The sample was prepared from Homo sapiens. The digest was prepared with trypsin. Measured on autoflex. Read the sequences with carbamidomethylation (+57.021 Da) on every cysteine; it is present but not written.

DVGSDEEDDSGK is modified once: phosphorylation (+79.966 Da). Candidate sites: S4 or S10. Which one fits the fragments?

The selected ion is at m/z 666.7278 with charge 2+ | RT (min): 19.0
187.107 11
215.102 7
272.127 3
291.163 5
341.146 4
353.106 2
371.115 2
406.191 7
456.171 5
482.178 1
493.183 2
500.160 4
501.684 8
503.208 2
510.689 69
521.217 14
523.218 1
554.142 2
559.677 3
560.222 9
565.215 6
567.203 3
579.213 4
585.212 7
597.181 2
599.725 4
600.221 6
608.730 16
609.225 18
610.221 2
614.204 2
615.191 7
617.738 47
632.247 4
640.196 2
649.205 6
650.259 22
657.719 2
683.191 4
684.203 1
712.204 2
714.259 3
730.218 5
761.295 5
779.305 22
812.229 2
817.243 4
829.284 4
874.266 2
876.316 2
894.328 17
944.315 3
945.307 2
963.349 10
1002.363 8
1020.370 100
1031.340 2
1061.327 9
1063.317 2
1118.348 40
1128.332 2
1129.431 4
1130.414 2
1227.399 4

Ion(s) y6 at 650.259, y7 at 779.305 and y8 at 894.328: match for S4, no match for S10. Modified at S4: DVGS[Phospho]DEEDDSGK.

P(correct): 0.99
Matched peaks: 187.107 [a2], 215.102 [b2], 272.127 [b3], 291.163 [y3], 341.146 [b4-H3PO4], 406.191 [y4], 456.171 [b5-H3PO4], 482.178 [y9-H3PO4++], 503.208 [y5-H2O], 510.689 [y10-H3PO4++], 521.217 [y5], 554.142 [b5], 559.677 [y10++], 560.222 [y11-H3PO4++], 585.212 [b6-H3PO4], 617.738 [prec-H3PO4++], 632.247 [y6-H2O], 650.259 [y6], 657.719 [prec-H2O++], 683.191 [b6], 714.259 [b7-H3PO4], 761.295 [y7-H2O], 779.305 [y7], 812.229 [b7], 829.284 [b8-H3PO4], 876.316 [y8-H2O], 894.328 [y8], 944.315 [b9-H3PO4], 963.349 [y9-H3PO4], 1020.370 [y10-H3PO4], 1031.340 [b10-H3PO4], 1061.327 [y9], 1118.348 [y10]